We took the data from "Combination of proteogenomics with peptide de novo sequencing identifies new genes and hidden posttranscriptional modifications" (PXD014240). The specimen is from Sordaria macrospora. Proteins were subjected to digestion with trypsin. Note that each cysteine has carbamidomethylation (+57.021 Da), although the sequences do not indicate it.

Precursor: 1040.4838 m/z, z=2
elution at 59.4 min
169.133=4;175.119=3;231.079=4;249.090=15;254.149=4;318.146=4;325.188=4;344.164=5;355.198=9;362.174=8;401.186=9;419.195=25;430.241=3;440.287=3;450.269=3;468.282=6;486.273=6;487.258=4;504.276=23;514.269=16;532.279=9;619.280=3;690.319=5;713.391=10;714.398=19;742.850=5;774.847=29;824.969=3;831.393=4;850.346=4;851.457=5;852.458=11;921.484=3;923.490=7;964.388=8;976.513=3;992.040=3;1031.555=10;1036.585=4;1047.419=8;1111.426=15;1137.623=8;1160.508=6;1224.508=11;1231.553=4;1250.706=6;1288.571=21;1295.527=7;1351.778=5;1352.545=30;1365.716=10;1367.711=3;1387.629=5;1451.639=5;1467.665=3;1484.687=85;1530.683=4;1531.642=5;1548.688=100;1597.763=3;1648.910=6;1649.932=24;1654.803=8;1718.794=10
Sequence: M(ox)TLGLPVGAIM(ox)NCADNSGAR (0.99)
Modifications: oxidation on M1 and oxidation on M11
Share of listed intensity explained: 66%
Order taken from the database: M1-T2, V7-A9, D15-A19
Marked peaks: {"y1": 175.119, "y6": 619.280, "y7": 690.319, "y8": 850.346, "y9": 964.388, "y10": 1111.426, "y11": 1224.508, "y14": 1451.639, "y15": 1548.688, "y15²⁺": 774.847, "y16²⁺": 831.393, "y17": 1718.794, "b2": 249.090, "b3": 362.174, "b4": 419.195, "b5": 532.279, "y10-CH4SO": 1047.419, "y11-CH4SO": 1160.508, "y12-CH4SO": 1231.553, "y13-CH4SO": 1288.571, "y14-CH4SO": 1387.629, "y15-CH4SO": 1484.687, "y15-H2O": 1530.683, "y15-CH4SO²⁺": 742.850, "y16-CH4SO": 1597.763, "y17-CH4SO": 1654.803, "b2-H2O": 231.079, "b3-H2O": 344.164, "b4-CH4SO": 355.198, "b4-H2O": 401.186, "b5-CH4SO": 468.282, "b5-H2O": 514.269, "internal PVG": 254.149, "internal PVGA": 325.188}